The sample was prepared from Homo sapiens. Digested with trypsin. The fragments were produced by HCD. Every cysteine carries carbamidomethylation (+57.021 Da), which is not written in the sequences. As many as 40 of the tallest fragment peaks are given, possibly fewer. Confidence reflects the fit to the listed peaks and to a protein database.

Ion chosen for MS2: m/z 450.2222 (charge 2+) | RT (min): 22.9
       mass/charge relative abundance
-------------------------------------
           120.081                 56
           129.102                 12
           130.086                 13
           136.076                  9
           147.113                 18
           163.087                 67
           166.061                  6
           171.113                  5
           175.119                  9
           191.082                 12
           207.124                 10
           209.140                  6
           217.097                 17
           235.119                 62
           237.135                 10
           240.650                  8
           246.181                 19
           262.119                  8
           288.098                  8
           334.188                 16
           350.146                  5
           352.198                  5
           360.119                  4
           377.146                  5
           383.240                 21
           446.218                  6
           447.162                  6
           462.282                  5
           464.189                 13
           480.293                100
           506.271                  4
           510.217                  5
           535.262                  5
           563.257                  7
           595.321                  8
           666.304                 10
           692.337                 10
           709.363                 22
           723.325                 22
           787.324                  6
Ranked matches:
- (carb)-FNDPHVK 0.99
Theoretical neutral mass: 898.4297 Da
Explained intensity: 78%
Backbone bonds with an ion: 6 of 6
Source protein: U5 small nuclear ribonucleoprotein 200 kDa helicase (SNRNP200, O75643)
Protein positions: 1884-1890
Measured neutral mass: 898.430 Da
Identified fragments: {"120.081": "imm. F", "129.102": "y1-H2O", "130.086": "y1-NH3", "147.113": "y1", "163.087": "a1", "191.082": "b1", "207.124": "internal-PH-CO", "209.140": "internal-HV-CO", "235.119": "internal-PH", "237.135": "internal-HV", "240.650": "y4²⁺", "246.181": "y2", "288.098": "b2-NH3", "334.188": "internal-PHV", "350.146": "internal-DPH", "383.240": "y3", "462.282": "y4-H2O", "464.189": "internal-NDPH", "480.293": "y4", "595.321": "y5", "692.337": "y6-NH3", "709.363": "y6"}